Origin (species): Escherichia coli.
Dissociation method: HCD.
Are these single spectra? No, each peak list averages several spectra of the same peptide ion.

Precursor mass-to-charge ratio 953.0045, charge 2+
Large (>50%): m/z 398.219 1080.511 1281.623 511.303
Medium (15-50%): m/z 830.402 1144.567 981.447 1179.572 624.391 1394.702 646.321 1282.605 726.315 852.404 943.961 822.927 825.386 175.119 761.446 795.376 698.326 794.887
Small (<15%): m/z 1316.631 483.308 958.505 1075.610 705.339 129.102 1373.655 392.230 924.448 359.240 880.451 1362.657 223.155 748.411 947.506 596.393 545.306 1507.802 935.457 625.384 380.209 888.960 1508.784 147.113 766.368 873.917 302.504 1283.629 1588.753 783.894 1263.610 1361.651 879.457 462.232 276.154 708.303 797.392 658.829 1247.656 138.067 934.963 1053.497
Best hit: FLHLLHGEKPSPSWEK [confident, 99%]
Fragment matches:
y1-18 129.102
y1 147.113
y2 276.154
b3-18 380.209
b3 398.219
y3 462.232
a4 483.308
b4 511.303
a5 596.393
b5 624.391
b5 13C 625.384
y5 646.321
b6 761.446
y14^2+ 822.927
y7 830.402
y15^2+ 879.457
b8 947.506
y8 958.505
b9 1075.610
y10 1144.567
y11-18 1263.610
y11 1281.623
y11 13C 1282.605
y11 13C2 1283.629
y12 1394.702
y13 1507.802
y13 13C 1508.784